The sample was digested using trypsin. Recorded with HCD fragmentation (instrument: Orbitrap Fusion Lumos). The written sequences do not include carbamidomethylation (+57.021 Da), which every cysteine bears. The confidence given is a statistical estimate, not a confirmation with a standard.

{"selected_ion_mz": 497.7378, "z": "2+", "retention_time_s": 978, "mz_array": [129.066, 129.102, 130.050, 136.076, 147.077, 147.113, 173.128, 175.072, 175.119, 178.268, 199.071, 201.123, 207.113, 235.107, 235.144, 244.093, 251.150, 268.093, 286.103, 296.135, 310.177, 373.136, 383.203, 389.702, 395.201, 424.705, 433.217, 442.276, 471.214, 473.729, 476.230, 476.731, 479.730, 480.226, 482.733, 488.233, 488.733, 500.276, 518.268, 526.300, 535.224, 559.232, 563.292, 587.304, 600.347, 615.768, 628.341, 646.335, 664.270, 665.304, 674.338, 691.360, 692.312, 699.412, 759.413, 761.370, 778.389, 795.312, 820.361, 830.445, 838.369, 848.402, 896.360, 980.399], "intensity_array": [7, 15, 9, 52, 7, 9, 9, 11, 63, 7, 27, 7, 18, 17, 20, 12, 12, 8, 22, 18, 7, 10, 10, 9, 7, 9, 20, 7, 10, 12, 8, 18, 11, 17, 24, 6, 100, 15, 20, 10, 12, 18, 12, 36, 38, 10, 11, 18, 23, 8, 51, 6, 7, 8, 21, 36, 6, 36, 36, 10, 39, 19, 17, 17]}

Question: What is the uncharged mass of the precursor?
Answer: Evaluating 2 × (m/z − 1.00728) gives 993.461 Da.

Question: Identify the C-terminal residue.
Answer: Arginine, written R.

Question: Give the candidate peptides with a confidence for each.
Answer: [Acetyl]-SSSSSWRR
Confidence in the match: 99%

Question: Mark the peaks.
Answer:
175.12	y1
691.36	y5
778.39	y6
389.70	y6++
433.22	y7++
130.05	b1
820.36	b7
500.28	y3-NH3
587.30	y4-NH3
674.34	y5-NH3
761.37	y6-NH3
848.40	y7-NH3
424.71	y7-NH3++
199.07	b2-H2O
286.10	b3-H2O
373.14	b4-H2O
488.73	prec-H2O++
147.08	int. SS-CO
175.07	int. SS

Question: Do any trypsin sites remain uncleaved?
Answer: 1 missed, following R7.